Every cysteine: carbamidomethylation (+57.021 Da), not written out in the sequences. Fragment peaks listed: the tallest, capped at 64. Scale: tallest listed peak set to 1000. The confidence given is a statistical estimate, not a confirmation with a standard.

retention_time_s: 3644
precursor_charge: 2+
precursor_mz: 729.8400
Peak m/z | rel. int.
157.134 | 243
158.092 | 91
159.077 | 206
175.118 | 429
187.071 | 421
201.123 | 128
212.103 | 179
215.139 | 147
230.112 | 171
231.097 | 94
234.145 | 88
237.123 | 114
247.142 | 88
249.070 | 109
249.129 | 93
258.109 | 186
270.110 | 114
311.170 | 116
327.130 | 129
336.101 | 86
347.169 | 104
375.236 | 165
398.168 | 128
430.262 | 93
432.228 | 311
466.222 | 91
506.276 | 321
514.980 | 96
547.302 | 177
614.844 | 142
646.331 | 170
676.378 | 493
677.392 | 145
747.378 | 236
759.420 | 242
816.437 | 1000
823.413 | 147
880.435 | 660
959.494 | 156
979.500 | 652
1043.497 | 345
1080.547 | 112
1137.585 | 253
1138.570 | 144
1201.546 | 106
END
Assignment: ADAGTYGM[Oxidation]GIMTVR
Certainty: 0.99
Lower-ranked matches: nothing close
Modified residues: oxidation on M8
Elemental formula: C60H99N17O21S2
Mass error: +0.8 ppm
From protein: Glutamate-cysteine ligase (gshA, Q1LRU8)
Position in protein: 286-299
Protein's organism: Cupriavidus metallidurans
Order not fixed by the main ion series: A1-D2, G4-T5, G9-I10, T12-V13
Peaks accounted for: 158.092 y1-NH3, 159.077 a2, 175.118 y1, 187.071 b2, 230.112 a3, 258.109 b3, 375.236 y3, 398.168 b5-H2O, 506.276 y4, 676.378 y6, 759.420 y7-CH4SO, 816.437 y8-CH4SO, 823.413 y7, 880.435 y8, 979.500 y9-CH4SO, 1043.497 y9, 1080.547 y10-CH4SO

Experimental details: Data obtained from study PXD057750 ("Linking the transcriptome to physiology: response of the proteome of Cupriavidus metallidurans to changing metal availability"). The sample derives from Cupriavidus metallidurans CH34. Experimental condition: medium: Tris-buffered mineral salt medium with sodium gluconate. Proteolytic enzyme: trypsin. Precursors were fragmented using HCD; instrument: Orbitrap Exploris 480.